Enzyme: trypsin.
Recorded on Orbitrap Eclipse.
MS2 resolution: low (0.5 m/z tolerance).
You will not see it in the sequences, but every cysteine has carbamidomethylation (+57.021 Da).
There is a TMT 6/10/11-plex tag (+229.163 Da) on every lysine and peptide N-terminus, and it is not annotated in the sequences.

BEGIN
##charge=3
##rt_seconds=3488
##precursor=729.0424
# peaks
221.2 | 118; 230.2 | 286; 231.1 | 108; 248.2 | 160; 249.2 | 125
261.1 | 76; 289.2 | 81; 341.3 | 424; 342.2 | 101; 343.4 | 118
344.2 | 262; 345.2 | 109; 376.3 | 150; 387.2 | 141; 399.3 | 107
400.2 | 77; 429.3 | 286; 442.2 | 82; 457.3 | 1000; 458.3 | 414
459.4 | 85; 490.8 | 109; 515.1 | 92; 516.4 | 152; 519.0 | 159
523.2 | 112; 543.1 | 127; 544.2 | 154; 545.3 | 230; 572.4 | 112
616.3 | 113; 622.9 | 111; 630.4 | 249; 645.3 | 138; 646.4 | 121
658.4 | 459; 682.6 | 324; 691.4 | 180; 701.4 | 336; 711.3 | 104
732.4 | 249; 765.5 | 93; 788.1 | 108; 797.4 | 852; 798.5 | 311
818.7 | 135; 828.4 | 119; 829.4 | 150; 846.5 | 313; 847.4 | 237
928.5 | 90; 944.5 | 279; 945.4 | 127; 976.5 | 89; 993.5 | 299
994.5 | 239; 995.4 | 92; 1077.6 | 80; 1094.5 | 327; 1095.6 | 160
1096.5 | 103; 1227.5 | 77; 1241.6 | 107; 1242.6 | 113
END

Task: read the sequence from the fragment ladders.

At charge 3+, a precursor m/z of 729.0424 gives a neutral mass of 2184.105 Da.

y ladder from the C-terminus, baseline water + proton = 19.018:
y 387.2: +368.2 = a gap (residues unknown)
y 516.4: +129.2 = E
y 645.3: +128.9 = E
y 732.4: +87.1 = S
y 846.5: +114.1 = N
y 993.5: +147.0 = F
y 1094.5: +101.0 = T
y 1241.6: +147.1 = F
The gap from the last y ion to the whole peptide (MH+) is 943.5, which corresponds to tentatively K(+229.16) + K(+229.16), after taking off the terminal +229.16

The b-ion series, read from the N-terminus, with a start of 1.007 (one proton):
b1 344.2: +343.2 = N with the terminal +229.16
b2 457.3: +113.1 = L/I
b 797.4: +340.1 = a gap (residues unknown)
b 944.5: +147.1 = F

These steps get as far as NL<gap 340.1>FFTFNSEE<gap 368.2>, leaving the gaps open. I and L are not distinguished.

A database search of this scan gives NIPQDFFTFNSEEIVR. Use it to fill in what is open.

340.1 = PQD (calculated 340.138)
368.2 = IVR (calculated 368.254)
Total: 2184.105 Da calculated, 2184.105 Da from the precursor.

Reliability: 99%
Annotation: 344.2 [b1] | 387.2 [y3] | 429.3 [a2] | 457.3 [b2] | 458.3 [b2 isotope] | 516.4 [y4] | 645.3 [y5] | 732.4 [y6] | 797.4 [b5] | 798.5 [b5 isotope] | 828.4 [y7-H2O] | 829.4 [y7-NH3] | 846.5 [y7] | 944.5 [b6] | 945.4 [b6 isotope] | 976.5 [y8-NH3] | 993.5 [y8] | 994.5 [y8 isotope] | 1077.6 [y9-NH3] | 1094.5 [y9] | 1095.6 [y9 isotope] | 1241.6 [y10]